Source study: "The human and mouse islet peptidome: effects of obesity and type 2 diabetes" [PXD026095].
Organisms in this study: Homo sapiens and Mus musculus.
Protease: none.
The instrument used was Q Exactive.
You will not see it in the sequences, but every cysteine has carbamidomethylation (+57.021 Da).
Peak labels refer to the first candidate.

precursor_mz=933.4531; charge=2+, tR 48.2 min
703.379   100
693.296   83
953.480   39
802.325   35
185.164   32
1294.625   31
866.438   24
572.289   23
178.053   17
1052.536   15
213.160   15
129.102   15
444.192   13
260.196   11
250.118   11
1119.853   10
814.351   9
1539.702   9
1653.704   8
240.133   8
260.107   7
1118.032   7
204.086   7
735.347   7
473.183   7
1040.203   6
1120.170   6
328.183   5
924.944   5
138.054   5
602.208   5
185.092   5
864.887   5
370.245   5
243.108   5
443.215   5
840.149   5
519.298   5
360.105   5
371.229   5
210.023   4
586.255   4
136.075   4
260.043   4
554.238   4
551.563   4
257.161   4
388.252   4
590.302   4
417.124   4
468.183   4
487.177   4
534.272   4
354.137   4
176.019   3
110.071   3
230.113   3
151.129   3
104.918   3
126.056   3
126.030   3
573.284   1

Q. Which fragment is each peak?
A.
260.196 → y(2) +KI
388.252 → y(3) +Q
519.298 → y(4) +M
703.379 → y(6) +PS
866.438 → y(7) +Y
953.480 → y(8) +S
1052.536 → y(9) +V
1294.625 → y(12) +GGQ
1653.704 → y(15) +DDE
213.160 → b(2) +VL
328.183 → b(3) +D
443.215 → b(4) +D
814.351 → b(8)
370.245 → y(3)-18
371.229 → y(3)-17
554.238 → b(5)-18
185.164 → a(2)
924.944 → precursor-17(2+)
185.092 → int(PS)
243.108 → int(GGQ)
257.161 → int(QK)
260.107 → int(MQ)
417.124 → int(DDEG)
444.192 → int(PSMQ)
473.183 → int(LDDE)
136.075 → Imm-Y

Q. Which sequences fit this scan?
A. VLDDEGGQVSYPSMQKI (confidence 99%)

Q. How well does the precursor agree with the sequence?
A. The calculated m/z equals 933.4511; accordingly, the error equals +2.1 ppm.

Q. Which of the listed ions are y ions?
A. y2, y3, y4, y6, y7, y8, y9, y12 and y15.

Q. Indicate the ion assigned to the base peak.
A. The ion observed at m/z 703.379 is y(6). It represents the last 6 residues (PSMQKI), charge 1+.

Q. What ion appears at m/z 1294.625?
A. The annotation at m/z 1294.625 is y(12), which stands for the last 12 residues (GGQVSYPSMQKI), charge 1+.